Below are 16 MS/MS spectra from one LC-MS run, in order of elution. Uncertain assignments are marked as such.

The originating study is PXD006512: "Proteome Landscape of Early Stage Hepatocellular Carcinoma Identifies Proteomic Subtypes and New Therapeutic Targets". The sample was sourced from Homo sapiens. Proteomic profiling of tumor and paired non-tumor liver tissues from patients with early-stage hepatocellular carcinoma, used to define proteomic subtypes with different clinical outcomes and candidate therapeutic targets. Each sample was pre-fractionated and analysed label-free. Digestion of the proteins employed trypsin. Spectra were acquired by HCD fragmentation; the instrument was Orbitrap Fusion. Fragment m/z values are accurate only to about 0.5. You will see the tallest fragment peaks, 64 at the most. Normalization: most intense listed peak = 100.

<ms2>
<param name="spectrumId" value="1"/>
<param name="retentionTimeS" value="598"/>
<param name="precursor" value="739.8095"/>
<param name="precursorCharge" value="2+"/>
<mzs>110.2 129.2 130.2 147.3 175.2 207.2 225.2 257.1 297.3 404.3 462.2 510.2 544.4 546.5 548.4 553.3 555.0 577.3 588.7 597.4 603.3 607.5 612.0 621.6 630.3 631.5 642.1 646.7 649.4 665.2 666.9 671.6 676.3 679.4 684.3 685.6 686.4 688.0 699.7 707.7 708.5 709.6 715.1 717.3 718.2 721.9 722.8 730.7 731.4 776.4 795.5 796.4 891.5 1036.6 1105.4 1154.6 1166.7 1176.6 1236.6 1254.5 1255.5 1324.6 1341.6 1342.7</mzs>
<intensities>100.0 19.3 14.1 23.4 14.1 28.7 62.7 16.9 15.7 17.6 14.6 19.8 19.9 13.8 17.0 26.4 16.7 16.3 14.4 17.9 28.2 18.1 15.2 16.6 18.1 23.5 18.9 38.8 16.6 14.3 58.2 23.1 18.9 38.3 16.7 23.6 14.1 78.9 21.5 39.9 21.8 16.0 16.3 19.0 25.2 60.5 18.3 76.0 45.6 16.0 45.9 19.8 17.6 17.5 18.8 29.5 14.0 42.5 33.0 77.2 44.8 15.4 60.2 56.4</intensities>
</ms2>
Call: no confident match

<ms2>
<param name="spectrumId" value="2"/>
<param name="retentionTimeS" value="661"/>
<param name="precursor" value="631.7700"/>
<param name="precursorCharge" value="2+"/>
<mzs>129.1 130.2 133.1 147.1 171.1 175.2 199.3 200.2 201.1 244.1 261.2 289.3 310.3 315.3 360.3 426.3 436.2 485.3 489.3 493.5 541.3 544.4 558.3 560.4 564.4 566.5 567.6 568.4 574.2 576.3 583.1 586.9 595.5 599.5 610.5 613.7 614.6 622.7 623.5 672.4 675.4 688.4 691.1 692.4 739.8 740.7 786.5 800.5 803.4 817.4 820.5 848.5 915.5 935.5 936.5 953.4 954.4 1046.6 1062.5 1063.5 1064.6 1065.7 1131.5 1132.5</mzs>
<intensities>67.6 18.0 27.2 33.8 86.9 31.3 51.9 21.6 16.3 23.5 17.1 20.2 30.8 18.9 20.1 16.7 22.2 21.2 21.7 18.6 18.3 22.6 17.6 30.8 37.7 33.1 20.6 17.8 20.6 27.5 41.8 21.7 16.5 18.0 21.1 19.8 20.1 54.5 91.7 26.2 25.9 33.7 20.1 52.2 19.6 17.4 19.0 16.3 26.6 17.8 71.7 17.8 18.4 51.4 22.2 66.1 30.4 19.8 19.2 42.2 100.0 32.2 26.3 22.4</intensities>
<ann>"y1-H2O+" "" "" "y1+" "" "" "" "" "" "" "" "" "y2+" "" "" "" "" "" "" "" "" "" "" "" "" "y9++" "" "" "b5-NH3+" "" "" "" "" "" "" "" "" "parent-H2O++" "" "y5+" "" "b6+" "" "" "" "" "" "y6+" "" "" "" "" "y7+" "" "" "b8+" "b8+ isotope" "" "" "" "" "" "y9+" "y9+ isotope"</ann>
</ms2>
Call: MSEDKPQDYK plus a sodium ion in place of a proton (+21.982 Da), site not determined
P(correct): 0.90

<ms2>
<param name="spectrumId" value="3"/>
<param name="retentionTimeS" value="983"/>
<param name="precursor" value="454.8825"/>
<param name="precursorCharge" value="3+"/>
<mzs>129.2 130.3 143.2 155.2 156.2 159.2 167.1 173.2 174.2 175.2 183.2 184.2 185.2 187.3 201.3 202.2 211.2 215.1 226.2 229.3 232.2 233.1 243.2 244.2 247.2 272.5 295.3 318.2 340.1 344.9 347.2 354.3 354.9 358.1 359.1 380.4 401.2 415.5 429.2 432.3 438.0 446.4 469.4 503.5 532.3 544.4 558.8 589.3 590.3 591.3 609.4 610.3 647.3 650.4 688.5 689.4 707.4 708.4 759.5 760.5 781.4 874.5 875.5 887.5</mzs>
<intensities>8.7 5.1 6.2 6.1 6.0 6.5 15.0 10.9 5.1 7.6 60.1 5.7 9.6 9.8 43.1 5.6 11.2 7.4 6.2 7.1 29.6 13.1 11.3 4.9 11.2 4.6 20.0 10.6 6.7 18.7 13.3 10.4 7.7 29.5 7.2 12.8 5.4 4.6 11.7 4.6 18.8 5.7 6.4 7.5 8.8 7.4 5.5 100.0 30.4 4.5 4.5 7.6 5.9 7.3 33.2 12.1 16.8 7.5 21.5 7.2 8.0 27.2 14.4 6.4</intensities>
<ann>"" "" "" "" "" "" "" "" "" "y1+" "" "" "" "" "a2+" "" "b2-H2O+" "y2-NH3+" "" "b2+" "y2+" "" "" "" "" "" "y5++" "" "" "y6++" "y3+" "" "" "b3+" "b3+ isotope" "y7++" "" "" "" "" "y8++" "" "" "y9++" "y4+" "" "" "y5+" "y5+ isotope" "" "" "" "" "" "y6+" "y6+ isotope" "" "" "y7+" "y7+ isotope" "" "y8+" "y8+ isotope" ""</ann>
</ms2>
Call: EVEMDAVGK(+57.02)DGR
P(correct): 0.75

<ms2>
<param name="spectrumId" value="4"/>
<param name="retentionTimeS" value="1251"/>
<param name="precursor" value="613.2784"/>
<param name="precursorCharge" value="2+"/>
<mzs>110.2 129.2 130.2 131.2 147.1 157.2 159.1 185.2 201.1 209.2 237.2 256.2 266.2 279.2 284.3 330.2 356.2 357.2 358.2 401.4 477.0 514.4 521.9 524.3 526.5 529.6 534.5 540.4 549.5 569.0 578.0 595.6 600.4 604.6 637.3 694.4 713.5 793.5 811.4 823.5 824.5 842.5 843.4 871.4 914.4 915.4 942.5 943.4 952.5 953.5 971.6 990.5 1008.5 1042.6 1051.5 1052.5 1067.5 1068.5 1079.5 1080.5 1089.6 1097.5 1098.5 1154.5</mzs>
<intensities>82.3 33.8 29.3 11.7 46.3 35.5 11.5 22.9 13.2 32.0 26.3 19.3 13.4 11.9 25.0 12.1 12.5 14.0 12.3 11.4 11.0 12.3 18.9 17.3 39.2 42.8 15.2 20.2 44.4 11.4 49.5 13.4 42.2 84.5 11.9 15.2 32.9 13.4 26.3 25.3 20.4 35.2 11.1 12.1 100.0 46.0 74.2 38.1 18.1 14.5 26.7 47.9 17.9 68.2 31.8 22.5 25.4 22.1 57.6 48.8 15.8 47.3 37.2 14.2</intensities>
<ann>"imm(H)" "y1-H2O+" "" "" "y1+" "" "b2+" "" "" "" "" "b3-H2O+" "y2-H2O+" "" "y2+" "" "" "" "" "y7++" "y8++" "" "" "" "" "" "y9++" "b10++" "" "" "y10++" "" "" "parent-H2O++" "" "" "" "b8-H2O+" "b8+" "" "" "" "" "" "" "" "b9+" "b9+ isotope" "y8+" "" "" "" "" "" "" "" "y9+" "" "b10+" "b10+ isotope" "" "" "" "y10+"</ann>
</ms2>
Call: ASDESVLSMHK and a sodium ion in place of a proton (+21.982 Da), position not fixed by the fragments
P(correct): 0.90

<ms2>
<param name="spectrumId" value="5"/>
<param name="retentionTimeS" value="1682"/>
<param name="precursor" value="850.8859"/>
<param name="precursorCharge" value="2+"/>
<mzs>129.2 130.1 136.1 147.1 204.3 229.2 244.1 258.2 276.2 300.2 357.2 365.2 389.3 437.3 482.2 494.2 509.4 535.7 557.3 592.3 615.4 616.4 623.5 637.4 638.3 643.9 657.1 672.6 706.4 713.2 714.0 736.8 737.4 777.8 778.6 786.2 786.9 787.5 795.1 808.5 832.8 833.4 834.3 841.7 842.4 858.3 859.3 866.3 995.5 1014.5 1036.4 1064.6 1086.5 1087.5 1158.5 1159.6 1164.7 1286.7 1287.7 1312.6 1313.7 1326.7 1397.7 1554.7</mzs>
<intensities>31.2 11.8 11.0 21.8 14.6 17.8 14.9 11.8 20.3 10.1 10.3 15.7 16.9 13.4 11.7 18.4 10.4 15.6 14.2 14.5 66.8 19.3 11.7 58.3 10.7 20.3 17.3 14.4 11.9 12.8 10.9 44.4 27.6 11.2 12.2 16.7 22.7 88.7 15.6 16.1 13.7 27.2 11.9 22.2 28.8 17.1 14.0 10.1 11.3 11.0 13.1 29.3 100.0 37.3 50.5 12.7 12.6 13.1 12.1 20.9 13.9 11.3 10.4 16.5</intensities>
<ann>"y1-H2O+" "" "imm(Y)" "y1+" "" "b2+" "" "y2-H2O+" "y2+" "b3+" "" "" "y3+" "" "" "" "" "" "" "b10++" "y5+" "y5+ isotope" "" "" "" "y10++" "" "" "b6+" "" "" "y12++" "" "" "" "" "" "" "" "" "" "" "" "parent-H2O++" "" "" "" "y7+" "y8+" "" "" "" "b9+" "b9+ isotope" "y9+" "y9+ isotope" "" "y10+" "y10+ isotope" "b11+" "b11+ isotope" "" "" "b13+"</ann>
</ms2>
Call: LDADKYENDPELEK plus a sodium ion in place of a proton (+21.982 Da), site not determined
P(correct): 0.90

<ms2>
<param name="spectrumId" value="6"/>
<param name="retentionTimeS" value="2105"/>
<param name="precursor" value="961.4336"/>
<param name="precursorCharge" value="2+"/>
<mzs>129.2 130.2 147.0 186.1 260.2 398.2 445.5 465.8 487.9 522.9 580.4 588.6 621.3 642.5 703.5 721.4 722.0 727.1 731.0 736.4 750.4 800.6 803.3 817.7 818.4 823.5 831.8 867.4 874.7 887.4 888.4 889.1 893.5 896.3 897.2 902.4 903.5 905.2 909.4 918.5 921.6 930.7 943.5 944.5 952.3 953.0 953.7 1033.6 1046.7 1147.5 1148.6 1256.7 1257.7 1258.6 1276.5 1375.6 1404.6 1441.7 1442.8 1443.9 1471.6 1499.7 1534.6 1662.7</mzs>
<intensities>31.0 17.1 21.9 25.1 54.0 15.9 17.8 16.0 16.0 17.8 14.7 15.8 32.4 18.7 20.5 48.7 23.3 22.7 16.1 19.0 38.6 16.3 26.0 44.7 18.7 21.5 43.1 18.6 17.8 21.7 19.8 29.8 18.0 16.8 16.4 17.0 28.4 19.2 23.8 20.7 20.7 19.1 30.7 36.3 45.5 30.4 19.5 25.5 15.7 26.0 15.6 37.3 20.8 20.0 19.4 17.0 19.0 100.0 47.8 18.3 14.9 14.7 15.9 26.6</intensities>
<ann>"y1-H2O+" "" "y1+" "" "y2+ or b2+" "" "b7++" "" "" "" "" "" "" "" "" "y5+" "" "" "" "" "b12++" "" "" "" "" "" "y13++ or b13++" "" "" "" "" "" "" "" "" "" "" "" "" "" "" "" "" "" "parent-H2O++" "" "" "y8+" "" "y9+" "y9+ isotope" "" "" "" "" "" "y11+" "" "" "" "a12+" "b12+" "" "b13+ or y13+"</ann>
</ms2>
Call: MQEEEKNPNTEFYLK with a sodium ion in place of a proton (+21.982 Da) (unlocalised)
P(correct): 0.90

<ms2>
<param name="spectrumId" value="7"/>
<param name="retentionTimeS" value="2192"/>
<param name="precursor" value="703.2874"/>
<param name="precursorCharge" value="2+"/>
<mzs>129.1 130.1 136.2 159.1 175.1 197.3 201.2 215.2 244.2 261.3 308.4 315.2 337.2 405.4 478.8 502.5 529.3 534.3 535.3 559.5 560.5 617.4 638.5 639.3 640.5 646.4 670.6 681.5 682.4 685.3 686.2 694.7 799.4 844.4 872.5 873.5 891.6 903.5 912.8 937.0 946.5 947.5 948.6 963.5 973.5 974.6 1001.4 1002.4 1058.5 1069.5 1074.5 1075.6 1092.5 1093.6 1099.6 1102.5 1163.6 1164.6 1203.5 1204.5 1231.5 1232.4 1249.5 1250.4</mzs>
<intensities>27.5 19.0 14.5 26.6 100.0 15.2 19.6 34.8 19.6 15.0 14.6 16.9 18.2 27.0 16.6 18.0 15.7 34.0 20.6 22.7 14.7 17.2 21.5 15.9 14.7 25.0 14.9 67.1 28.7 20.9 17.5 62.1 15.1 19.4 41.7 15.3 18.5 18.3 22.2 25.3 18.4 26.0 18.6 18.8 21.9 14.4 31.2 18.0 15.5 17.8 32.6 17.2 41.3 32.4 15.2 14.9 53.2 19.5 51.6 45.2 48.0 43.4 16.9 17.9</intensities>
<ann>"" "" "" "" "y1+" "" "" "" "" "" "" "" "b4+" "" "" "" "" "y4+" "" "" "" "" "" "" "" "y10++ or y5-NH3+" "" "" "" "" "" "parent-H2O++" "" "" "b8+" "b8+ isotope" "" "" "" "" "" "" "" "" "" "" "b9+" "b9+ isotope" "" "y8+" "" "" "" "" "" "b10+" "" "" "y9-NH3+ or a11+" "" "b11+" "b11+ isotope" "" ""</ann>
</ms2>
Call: GGAEQFMEETER, carrying a sodium ion in place of a proton (+21.982 Da) at an undetermined site
P(correct): 0.90

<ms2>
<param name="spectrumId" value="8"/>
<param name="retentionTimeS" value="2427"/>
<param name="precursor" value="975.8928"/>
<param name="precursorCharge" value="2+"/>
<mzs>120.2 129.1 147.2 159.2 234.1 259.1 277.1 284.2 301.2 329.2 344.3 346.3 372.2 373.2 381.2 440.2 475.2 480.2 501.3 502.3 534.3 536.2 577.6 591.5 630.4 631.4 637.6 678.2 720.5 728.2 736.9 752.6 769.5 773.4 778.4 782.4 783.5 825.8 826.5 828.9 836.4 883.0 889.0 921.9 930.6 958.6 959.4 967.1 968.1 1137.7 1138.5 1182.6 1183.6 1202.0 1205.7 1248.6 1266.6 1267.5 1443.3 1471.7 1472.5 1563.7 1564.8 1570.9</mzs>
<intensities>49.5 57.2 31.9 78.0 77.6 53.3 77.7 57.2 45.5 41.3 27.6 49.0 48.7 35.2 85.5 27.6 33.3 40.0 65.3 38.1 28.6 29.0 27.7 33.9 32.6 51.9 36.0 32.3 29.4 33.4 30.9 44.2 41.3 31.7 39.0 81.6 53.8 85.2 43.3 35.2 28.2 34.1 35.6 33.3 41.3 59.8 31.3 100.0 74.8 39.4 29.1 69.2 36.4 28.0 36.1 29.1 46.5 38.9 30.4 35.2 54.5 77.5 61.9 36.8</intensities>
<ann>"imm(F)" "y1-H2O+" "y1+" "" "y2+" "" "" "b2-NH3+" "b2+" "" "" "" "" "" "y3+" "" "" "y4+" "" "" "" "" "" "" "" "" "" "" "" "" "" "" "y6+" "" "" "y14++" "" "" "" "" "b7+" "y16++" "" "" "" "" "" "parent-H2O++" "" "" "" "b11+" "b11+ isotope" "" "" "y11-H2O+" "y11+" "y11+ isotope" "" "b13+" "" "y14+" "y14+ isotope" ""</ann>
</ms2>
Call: WNSPAEEGSSDC(+57.02)EVFSK with a sodium ion in place of a proton (+21.982 Da) (unlocalised)
P(correct): 0.90

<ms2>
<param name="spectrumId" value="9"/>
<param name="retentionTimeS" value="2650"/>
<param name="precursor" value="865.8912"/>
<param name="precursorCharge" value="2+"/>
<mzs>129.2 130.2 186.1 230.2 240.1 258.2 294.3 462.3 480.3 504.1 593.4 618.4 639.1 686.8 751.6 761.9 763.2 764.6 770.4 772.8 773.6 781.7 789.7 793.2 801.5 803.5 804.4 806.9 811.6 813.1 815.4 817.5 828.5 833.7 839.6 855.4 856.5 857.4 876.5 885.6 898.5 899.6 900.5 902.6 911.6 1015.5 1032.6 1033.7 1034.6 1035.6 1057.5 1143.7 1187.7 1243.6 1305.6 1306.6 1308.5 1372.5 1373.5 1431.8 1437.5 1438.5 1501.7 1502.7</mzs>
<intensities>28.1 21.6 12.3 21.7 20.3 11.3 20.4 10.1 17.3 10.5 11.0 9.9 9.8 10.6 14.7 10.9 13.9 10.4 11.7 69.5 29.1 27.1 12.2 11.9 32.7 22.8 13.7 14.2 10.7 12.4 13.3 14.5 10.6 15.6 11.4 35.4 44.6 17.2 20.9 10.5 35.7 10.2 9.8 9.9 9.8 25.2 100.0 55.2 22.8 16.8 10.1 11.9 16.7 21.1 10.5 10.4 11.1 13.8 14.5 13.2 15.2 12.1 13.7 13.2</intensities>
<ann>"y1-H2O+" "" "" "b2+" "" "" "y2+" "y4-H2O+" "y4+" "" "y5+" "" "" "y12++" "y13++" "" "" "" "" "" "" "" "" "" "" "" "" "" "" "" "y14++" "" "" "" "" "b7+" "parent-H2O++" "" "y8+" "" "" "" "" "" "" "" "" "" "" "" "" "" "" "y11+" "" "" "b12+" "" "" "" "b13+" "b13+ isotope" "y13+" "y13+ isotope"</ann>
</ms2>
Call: TQEETEDPSVIGEFK plus a sodium ion in place of a proton (+21.982 Da), site not determined
P(correct): 0.90

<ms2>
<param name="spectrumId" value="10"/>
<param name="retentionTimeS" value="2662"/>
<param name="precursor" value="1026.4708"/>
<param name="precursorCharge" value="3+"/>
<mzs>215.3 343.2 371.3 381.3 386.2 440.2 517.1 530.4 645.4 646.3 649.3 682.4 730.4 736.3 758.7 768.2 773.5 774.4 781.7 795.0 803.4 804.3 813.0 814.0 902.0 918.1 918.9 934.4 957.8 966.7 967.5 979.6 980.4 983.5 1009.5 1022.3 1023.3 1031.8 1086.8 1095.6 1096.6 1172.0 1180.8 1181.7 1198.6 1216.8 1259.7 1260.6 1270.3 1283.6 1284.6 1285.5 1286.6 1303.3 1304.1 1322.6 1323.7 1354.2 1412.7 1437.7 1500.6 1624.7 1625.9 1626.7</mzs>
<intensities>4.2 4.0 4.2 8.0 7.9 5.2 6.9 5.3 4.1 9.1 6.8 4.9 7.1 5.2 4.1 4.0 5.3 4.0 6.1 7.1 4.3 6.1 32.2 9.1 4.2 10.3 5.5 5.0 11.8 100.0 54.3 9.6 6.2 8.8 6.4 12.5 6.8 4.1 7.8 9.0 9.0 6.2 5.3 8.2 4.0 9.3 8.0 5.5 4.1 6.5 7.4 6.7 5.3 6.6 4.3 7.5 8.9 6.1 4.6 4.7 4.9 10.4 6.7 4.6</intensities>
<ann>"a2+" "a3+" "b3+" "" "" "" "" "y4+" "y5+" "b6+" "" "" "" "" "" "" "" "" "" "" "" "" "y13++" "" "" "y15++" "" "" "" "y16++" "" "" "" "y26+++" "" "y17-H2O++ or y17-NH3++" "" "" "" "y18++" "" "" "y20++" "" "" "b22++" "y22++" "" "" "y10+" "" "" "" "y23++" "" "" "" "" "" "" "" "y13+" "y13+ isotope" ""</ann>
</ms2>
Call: ELQTSSAGLEEPPLPEDHQEEDDNLQR with an M+1 precursor
P(correct): 0.90

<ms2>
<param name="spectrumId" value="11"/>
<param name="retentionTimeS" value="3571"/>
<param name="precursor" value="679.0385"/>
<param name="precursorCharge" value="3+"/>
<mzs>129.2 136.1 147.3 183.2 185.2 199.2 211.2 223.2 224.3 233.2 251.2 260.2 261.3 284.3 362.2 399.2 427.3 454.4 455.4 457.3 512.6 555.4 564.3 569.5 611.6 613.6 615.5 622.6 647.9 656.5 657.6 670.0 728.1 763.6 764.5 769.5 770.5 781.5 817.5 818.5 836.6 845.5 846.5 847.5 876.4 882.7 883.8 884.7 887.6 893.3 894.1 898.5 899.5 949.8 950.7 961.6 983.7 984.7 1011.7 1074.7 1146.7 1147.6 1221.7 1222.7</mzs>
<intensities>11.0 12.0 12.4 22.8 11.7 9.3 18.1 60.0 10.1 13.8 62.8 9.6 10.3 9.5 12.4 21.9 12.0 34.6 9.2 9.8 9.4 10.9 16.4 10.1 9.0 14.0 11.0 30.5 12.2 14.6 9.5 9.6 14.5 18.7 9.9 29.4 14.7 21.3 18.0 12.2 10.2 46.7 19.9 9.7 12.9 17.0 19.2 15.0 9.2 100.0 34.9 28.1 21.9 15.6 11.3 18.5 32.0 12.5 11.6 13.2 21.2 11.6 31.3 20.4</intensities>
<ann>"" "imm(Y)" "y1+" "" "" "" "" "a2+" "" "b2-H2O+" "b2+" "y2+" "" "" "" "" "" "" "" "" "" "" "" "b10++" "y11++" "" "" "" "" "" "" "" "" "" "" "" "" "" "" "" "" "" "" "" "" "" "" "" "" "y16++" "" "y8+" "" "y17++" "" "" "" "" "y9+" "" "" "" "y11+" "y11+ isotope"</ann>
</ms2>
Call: HLPTLDHPIIPADYVAIK + a sodium ion in place of a proton (+21.982 Da) (site open)
P(correct): 0.30

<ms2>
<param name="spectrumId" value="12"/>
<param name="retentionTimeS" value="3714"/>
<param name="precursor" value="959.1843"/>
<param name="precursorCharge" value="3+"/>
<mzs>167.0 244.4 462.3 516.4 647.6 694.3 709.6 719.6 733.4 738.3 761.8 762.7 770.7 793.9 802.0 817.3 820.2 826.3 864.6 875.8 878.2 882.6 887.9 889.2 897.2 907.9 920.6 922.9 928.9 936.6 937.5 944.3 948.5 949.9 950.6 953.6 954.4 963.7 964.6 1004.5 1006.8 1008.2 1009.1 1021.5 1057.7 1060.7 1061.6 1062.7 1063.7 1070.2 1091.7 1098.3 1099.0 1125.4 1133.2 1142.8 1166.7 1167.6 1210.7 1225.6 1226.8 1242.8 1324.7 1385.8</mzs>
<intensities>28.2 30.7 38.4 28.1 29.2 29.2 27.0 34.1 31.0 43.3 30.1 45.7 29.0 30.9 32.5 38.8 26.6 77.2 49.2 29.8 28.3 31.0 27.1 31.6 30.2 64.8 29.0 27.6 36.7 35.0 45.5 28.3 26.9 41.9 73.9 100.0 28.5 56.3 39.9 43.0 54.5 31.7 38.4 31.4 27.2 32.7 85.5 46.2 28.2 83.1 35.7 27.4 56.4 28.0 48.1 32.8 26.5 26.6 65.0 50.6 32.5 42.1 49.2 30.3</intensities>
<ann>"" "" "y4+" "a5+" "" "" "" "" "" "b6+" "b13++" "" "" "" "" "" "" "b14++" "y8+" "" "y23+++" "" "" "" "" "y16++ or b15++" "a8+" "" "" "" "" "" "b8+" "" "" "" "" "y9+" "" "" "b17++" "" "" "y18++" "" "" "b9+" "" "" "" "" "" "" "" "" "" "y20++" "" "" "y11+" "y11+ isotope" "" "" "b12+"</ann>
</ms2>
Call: MIGLEH(+57.02)PLIPVQHQYVVTSTISEVK
P(correct): 0.65

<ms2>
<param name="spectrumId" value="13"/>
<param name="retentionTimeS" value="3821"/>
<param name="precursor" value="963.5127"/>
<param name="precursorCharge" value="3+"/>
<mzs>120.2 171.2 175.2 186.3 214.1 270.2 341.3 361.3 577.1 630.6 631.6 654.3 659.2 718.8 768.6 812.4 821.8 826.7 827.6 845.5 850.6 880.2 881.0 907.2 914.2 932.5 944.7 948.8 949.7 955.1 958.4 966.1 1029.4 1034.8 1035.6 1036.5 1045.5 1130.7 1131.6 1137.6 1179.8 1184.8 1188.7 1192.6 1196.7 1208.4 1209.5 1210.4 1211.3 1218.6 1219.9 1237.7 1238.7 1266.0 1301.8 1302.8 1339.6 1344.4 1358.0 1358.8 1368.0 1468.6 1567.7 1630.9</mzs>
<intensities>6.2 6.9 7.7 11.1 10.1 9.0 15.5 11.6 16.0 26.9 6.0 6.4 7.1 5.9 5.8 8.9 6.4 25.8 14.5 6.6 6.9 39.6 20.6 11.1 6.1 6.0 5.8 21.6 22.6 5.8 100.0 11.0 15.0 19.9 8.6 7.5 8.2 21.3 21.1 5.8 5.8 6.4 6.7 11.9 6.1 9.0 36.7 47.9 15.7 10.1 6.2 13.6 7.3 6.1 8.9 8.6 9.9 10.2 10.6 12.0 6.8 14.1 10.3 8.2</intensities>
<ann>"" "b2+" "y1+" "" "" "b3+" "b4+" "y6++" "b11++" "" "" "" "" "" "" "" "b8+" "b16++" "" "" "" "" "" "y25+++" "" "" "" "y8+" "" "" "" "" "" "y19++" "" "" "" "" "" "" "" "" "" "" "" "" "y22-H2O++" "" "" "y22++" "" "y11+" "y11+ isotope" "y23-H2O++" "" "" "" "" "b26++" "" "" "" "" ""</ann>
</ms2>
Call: VAVAIPNRPPDAVLTDTTSLNQAALYR plus a sodium ion in place of a proton (+21.982 Da), site not determined
P(correct): 0.90

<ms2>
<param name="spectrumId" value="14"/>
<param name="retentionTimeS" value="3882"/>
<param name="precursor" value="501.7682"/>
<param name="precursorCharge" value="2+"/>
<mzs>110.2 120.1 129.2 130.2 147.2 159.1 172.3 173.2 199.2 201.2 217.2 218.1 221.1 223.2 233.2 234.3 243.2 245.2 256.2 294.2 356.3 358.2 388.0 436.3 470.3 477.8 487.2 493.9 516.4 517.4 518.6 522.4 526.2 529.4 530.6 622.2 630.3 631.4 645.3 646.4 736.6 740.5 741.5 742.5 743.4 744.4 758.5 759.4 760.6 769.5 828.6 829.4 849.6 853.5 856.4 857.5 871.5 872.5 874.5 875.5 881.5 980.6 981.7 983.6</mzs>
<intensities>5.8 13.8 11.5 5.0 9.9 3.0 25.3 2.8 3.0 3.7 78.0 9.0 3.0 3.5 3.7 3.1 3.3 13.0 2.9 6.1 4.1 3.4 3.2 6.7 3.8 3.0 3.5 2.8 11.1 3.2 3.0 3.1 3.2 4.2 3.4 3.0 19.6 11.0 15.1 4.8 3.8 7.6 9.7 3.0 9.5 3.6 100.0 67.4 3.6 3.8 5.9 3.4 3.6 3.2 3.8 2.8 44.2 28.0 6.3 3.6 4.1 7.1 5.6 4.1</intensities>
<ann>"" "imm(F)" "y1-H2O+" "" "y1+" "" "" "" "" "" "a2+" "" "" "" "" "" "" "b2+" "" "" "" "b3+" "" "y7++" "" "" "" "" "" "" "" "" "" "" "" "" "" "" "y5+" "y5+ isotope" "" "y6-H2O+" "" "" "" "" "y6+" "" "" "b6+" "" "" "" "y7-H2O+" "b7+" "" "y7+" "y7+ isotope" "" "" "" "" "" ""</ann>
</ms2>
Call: MILELFSK, carrying a sodium ion in place of a proton (+21.982 Da) at an undetermined site
P(correct): 0.90

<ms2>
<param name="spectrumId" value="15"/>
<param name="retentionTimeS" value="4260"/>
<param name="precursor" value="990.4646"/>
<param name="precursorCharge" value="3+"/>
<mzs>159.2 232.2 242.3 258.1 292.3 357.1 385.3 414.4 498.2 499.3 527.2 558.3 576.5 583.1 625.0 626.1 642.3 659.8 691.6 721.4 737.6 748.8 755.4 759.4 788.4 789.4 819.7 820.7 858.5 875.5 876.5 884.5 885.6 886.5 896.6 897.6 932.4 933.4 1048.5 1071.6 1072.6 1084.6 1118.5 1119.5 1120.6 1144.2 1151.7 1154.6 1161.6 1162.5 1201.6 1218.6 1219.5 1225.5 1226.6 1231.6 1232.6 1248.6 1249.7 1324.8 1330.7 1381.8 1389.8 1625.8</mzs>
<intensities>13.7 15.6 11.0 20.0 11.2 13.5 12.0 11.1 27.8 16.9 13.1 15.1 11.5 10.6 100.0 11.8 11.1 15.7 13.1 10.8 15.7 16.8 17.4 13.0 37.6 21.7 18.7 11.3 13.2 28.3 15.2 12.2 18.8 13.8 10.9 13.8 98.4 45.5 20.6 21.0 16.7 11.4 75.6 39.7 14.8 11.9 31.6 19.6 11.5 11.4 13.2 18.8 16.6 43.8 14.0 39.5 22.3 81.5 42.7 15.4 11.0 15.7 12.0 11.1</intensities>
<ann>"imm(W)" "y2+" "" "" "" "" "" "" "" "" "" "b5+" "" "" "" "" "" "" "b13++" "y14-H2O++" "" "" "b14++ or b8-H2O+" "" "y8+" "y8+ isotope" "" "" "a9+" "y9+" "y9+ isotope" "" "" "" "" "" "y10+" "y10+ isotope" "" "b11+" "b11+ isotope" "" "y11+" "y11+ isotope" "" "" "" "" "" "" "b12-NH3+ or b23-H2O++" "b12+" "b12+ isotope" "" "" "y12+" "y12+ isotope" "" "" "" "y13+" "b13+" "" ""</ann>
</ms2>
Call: FSSHVGGTLGQFYQEVLWGSPAASDDGR with an M+1 precursor
P(correct): 0.80
Other possibilities: FSSHVGGTLGQFYQ(+0.98)EVLWGSPAASDDGR, probability 0.10

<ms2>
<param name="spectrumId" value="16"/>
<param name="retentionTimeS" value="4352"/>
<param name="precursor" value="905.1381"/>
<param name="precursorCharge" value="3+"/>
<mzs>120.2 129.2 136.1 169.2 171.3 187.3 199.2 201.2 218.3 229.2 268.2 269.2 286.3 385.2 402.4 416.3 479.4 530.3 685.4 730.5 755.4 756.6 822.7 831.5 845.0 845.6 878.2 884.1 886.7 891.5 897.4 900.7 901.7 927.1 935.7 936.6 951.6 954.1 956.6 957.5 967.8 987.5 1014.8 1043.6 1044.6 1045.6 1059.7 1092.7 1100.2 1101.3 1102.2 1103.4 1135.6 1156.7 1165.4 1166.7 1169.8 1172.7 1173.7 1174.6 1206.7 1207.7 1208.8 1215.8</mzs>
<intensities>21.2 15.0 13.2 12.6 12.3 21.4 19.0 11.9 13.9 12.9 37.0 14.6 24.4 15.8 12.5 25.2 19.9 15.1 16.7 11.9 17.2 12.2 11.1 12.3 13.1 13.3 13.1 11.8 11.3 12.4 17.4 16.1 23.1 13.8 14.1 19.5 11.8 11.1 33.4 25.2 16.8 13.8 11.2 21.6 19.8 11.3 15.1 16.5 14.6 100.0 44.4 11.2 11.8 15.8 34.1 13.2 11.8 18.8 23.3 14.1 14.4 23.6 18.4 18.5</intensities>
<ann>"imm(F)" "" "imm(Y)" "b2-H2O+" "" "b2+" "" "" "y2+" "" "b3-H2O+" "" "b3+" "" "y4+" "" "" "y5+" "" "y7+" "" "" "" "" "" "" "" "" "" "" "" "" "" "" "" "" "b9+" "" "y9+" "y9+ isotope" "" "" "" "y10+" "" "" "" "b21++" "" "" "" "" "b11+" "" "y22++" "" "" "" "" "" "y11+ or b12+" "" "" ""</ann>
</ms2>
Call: VSVVEPGNFIAATSLYSPESIQAIAK plus a sodium ion in place of a proton (+21.982 Da), site not determined
P(correct): 0.40